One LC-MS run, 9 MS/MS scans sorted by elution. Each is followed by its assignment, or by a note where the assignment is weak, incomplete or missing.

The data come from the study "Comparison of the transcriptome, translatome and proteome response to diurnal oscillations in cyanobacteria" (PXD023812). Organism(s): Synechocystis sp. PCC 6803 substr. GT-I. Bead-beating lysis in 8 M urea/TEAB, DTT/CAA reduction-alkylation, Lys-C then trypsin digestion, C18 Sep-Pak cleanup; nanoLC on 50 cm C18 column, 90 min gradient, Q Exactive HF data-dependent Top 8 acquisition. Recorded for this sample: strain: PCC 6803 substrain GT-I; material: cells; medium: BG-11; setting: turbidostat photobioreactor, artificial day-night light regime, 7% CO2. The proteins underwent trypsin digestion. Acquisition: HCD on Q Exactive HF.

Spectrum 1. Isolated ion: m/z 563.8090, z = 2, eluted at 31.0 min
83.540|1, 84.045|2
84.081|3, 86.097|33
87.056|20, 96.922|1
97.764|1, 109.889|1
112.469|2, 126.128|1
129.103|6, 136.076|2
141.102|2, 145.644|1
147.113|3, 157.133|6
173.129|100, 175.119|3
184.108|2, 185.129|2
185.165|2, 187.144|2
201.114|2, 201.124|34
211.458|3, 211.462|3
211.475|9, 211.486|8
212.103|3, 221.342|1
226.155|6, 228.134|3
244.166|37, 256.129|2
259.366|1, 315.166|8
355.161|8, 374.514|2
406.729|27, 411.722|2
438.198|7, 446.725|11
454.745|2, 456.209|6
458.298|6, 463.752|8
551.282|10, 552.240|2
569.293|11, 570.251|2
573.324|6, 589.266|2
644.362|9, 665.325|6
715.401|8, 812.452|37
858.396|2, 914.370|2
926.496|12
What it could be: {"SINPAAN[Deamidated]TIPK": "99%"}
Peak identities: Imm-K-NH3 = 84.08; Imm-L/I = 86.10; Imm-N = 87.06; y1-H2O = 129.10; y1 = 147.11; a2 = 173.13; internal NP-CO = 184.11; b2 = 201.12; internal NP = 212.10; y2-H2O = 226.16; internal IN = 228.13; y2 = 244.17; b3 = 315.17; internal PAAN[Deamidated] = 355.16; y8++ = 406.73; y9-H2O++ = 454.75; internal PAAN[Deamidated]T = 456.21; y4 = 458.30; y9++ = 463.75; internal PAAN[Deamidated]TI = 569.29; y5 = 573.32; y6 = 644.36; y7 = 715.40; y8 = 812.45; y9 = 926.50

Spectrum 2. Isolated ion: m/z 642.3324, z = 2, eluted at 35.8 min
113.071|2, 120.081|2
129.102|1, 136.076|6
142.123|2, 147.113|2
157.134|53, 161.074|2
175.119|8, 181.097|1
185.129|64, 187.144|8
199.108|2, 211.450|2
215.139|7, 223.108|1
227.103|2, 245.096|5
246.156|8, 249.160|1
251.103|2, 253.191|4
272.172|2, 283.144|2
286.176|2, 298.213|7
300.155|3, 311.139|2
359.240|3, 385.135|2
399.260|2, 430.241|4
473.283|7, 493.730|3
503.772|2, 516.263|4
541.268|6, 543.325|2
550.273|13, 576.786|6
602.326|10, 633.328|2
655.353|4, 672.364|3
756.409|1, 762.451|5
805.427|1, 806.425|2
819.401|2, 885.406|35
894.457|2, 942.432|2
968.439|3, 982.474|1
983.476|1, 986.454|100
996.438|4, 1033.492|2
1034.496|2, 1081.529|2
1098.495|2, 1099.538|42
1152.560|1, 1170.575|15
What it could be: {"LALTN[Ammonia-loss]GEENLAR": "70%"}
Peak identities: a2 = 157.13; y1 = 175.12; b2 = 185.13; internal LT-CO = 187.14; internal LT = 215.14; y2 = 246.16; internal ALT = 286.18; b3 = 298.21; y3 = 359.24; internal TN[Ammonia-loss]GE = 385.14; b4 = 399.26; y4 = 473.28; y9++ = 493.73; y10-H2O++ = 541.27; y10++ = 550.27; y11-H2O++ = 576.79; y5 = 602.33; prec-H2O++ = 633.33; y8 = 885.41; y9-H2O = 968.44; y9 = 986.45; y10-H2O = 1081.53; y10 = 1099.54; y11-H2O = 1152.56; y11 = 1170.58

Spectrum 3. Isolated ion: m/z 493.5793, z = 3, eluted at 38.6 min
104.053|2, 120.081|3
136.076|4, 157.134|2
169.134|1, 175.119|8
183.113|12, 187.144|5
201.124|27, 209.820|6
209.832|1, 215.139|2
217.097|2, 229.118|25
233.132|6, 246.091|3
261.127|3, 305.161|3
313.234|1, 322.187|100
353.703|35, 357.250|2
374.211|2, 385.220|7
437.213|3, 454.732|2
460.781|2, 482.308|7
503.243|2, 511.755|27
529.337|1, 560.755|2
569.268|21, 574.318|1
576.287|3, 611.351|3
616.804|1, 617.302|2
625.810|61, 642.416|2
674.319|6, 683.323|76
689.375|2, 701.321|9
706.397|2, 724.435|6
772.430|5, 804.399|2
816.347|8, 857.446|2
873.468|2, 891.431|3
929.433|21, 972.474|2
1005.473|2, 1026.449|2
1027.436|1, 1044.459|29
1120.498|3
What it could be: {"IDLN[Deamidated]NSDIRDFR": "99%"}
Peak identities: Imm-F = 120.08; y1 = 175.12; a2 = 201.12; b2 = 229.12; y2-NH3 = 305.16; y2 = 322.19; y5++ = 353.70; internal DIR = 385.22; y3 = 437.21; y7++ = 454.73; y8-NH3++ = 503.24; y8++ = 511.76; y9-NH3++ = 560.76; y9++ = 569.27; y4-NH3 = 576.29; y10-H2O++ = 616.80; y10-NH3++ = 617.30; y10++ = 625.81; y11-H2O++ = 674.32; y11++ = 683.32; y5-NH3 = 689.38; y5 = 706.40; y6-NH3 = 804.40; y7-NH3 = 891.43; y8-NH3 = 1005.47; y9-NH3 = 1120.50

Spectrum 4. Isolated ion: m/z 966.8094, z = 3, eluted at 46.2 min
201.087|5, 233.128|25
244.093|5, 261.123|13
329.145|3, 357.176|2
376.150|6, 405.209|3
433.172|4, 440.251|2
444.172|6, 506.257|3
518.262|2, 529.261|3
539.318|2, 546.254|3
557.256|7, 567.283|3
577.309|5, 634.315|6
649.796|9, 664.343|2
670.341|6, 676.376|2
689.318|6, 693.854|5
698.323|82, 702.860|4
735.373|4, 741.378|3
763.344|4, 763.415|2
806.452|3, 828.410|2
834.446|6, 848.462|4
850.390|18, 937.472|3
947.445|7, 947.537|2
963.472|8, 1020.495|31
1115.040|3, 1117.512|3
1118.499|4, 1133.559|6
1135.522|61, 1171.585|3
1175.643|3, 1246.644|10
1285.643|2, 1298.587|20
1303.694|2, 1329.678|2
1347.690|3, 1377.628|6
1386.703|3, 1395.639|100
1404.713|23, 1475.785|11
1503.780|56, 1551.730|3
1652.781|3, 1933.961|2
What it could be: {"AEQDLLASHPAITGVPYN[Deamidated]GLSEQTTER": "99%"}
Peak identities: b2 = 201.09; internal PY-CO = 233.13; internal QD = 244.09; internal PY = 261.12; b3 = 329.15; internal QDL = 357.18; internal PYN[Deamidated] = 376.15; y3 = 405.21; internal PYN[Deamidated]G = 433.17; internal PAITG = 440.25; b4 = 444.17; y4 = 506.26; a5 = 529.26; internal PAITGV = 539.32; internal PYN[Deamidated]GL = 546.25; b5 = 557.26; b11++ = 567.28; y5 = 634.32; y11++ = 649.80; b6 = 670.34; y12-H2O++ = 689.32; b14-H2O++ = 693.85; y12++ = 698.32; b14++ = 702.86; b7 = 741.38; b8 = 828.41; y7 = 850.39; y8 = 963.47; y9 = 1020.50; y21++ = 1115.04; y10-H2O = 1117.51; y10-NH3 = 1118.50; b11 = 1133.56; y10 = 1135.52; y22++ = 1171.59; b12 = 1246.64; y24++ = 1285.64; y11 = 1298.59; b13-H2O = 1329.68; b13 = 1347.69; y12-H2O = 1377.63; b14-H2O = 1386.70; y12 = 1395.64; b14 = 1404.71; a15 = 1475.79; b15 = 1503.78; y14 = 1551.73; y15 = 1652.78; y18 = 1933.96

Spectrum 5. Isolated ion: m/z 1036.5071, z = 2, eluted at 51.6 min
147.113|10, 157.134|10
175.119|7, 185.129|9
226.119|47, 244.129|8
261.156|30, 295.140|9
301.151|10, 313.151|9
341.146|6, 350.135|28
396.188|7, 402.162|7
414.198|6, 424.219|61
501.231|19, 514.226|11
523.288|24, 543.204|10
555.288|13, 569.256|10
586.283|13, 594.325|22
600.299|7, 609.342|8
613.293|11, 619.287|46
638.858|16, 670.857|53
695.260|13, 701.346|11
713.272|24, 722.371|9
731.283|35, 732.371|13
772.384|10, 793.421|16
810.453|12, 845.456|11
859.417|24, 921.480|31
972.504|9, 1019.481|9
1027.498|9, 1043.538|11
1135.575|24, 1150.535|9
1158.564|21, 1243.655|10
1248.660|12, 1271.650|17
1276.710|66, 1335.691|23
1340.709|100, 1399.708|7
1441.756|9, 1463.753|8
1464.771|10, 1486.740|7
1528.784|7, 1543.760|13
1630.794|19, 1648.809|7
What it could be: {"SDDPQSTPPAMVLLPEAM[Oxidation]R with an M+1 precursor": "90%"}
Peak identities: y1 = 175.12; internal PQS-H2O = 295.14; internal PQS = 313.15; internal DPQ = 341.15; internal PQST = 414.20; b5 = 543.20; y5-CH4SO = 555.29; internal PPAMVL = 609.34; y5 = 619.29; y12-CH4SO++ = 638.86; y12++ = 670.86; b7-H2O = 713.27; b7 = 731.28; y6 = 732.37; y7 = 845.46; y11 = 1243.66; y12-CH4SO = 1276.71; y12 = 1340.71; y13 = 1441.76; y14 = 1528.78

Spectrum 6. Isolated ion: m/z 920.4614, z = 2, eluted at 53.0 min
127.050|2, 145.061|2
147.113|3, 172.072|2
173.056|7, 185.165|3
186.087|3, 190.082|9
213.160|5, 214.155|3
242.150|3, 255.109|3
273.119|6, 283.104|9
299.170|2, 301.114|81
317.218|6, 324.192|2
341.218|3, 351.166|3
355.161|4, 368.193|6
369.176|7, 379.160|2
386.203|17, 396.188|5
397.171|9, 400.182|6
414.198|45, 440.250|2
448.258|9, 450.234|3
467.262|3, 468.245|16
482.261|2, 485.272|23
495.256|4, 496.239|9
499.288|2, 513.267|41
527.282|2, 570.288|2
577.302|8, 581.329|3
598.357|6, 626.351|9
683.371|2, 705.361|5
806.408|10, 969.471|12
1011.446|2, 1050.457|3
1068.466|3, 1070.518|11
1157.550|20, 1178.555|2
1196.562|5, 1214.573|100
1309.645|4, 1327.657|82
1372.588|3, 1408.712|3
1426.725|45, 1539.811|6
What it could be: {"N[Deamidated]GQIVIGSTYTQEMGLK": "90%"}
Peak identities: a2 = 145.06; y1 = 147.11; b2 = 173.06; internal IV-CO = 185.17; internal GQ = 186.09; internal IV = 213.16; internal QI-CO = 214.16; internal QI = 242.15; a3 = 273.12; b3-H2O = 283.10; internal GQI = 299.17; b3 = 301.11; y3 = 317.22; internal QIV = 341.22; a4 = 386.20; b4-H2O = 396.19; b4-NH3 = 397.17; b4 = 414.20; y4 = 448.26; a5 = 485.27; b5-H2O = 495.26; b5-NH3 = 496.24; b5 = 513.27; y5 = 577.30; a6 = 598.36; b6 = 626.35; b7 = 683.37; y6 = 705.36; y7 = 806.41; y8 = 969.47; y9 = 1070.52; y10 = 1157.55; y11-H2O = 1196.56; y11 = 1214.57; y12-H2O = 1309.65; y12 = 1327.66; y13-H2O = 1408.71; y13 = 1426.73; y14 = 1539.81

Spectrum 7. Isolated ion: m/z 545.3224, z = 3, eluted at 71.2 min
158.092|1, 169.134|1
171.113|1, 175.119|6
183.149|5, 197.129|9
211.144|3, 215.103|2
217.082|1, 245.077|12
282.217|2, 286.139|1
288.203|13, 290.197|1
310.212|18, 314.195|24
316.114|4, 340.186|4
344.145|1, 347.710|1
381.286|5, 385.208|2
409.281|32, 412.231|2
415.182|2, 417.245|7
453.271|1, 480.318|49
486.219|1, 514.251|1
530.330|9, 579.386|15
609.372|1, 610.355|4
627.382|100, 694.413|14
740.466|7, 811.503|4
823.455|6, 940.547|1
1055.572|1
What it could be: {"[Delta:H(2)C(2)]-LGIVAVDEAIPLELR": "90%"}
Peak identities: y1-NH3 = 158.09; a2 = 169.13; internal GI = 171.11; y1 = 175.12; internal IP-CO = 183.15; b2 = 197.13; internal IP = 211.14; internal VD = 215.10; internal DE-CO = 217.08; internal DE = 245.08; a3 = 282.22; internal AVD = 286.14; y2 = 288.20; b3 = 310.21; y5++ = 314.20; internal DEA = 316.11; internal PLE = 340.19; internal VDE = 344.15; a4 = 381.29; internal VAVD = 385.21; b4 = 409.28; internal AVDE = 415.18; y3 = 417.25; internal IPLE = 453.27; b5 = 480.32; y4 = 530.33; b6 = 579.39; y5-H2O = 609.37; y5-NH3 = 610.36; y5 = 627.38; b7 = 694.41; y6 = 740.47; y7 = 811.50; b8 = 823.46; y8 = 940.55; y9 = 1055.57

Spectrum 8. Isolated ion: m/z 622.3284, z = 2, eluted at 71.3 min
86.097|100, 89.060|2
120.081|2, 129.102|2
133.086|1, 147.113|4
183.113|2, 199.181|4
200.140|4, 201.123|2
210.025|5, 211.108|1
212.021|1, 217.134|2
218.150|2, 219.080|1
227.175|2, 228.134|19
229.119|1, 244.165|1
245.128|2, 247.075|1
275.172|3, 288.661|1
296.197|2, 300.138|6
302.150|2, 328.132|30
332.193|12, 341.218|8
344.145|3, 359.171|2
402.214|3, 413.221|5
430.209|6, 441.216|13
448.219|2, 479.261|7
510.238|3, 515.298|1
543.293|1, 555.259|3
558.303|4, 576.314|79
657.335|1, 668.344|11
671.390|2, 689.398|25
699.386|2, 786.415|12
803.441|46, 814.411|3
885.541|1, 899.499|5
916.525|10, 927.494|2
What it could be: {"C[Pyro-carbamidomethyl]ALLNLPFGGAK": "70%"}
Peak identities: Imm-L/I = 86.10; Imm-F = 120.08; y1-H2O = 129.10; y1 = 147.11; internal LL-CO = 199.18; y2-H2O = 200.14; y2-NH3 = 201.12; internal PF-CO = 217.13; y2 = 218.15; internal LL = 227.18; internal LN = 228.13; internal PF = 245.13; y3 = 275.17; y6++ = 288.66; a3 = 300.14; internal PFG = 302.15; b3 = 328.13; y4 = 332.19; internal LLN = 341.22; internal PFGG = 359.17; a4 = 413.22; internal PFGGA = 430.21; b4 = 441.22; y5 = 479.26; b5 = 555.26; y6 = 576.31; b6 = 668.34; y7 = 689.40; y8-NH3 = 786.42; y8 = 803.44; y9-NH3 = 899.50; y9 = 916.53

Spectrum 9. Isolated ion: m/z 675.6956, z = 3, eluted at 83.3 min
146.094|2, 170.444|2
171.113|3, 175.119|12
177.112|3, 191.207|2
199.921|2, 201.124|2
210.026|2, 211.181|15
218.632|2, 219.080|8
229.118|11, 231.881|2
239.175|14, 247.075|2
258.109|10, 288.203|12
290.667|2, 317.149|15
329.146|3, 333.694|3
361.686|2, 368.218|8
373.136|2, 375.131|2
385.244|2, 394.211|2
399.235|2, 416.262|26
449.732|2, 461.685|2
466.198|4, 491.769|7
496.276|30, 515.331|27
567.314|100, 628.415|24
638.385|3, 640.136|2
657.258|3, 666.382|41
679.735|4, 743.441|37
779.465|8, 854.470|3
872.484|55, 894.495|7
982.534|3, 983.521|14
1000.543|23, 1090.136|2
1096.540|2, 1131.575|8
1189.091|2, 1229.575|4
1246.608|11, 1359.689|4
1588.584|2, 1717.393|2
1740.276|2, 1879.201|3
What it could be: {"[Delta:H(2)C(2)]-VLEQAVIDMQEDLVQLR": "90%"}
Peak identities: internal AV = 171.11; y1 = 175.12; internal ID-CO = 201.12; a2 = 211.18; internal DM-CO = 219.08; internal ID = 229.12; b2 = 239.18; internal DM = 247.08; internal EQ = 258.11; y2 = 288.20; internal EQA = 329.15; b3 = 368.22; internal QED = 373.14; internal DMQ = 375.13; y3-NH3 = 399.24; y3 = 416.26; y8-H2O++ = 491.77; b4 = 496.28; y4 = 515.33; b5 = 567.31; y5 = 628.42; a6 = 638.39; b6 = 666.38; y6 = 743.44; b7 = 779.47; y7-H2O = 854.47; y7 = 872.48; b8 = 894.50; y8-H2O = 982.53; y8-NH3 = 983.52; y8 = 1000.54; y9 = 1131.58; y10-NH3 = 1229.58; y10 = 1246.61; y11 = 1359.69